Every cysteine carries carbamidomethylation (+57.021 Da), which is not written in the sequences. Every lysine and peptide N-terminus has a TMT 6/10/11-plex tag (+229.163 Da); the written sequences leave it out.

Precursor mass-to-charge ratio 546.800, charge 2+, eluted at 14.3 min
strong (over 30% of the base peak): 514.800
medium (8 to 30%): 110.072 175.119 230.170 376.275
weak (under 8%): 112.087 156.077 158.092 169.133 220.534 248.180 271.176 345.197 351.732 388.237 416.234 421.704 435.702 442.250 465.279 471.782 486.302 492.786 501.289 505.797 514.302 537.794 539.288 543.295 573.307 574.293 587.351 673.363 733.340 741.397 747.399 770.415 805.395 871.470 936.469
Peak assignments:
175.119 y1
486.302 y4
587.351 y5
805.395 b5
158.092 y1-17
271.176 y2-17
442.250 b2-64
543.295 b3-64
741.397 b5-64
514.800 p-64^2+
537.794 p-18^2+
112.087 R-17 immonium
230.170 tag ion
Sequence: M[Oxidation]ETPTIR (fairly confident, 90%)
PTMs: oxidation on M1
Formula: C43[13C]4H82N11[15N]O15S
Calculated monoisotopic mass: 1091.5848 Da
Share of listed intensity explained: 62%
Precursor neutral mass: 1091.585 Da

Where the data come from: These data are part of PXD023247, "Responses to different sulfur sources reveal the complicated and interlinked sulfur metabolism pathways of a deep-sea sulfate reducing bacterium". The biological material was derived from Oceanidesulfovibrio marinus. The sample: run type: fraction series; strain: CS1; material: cells. Cleaved with trypsin. How were the spectra acquired? On Q Exactive Plus, using HCD.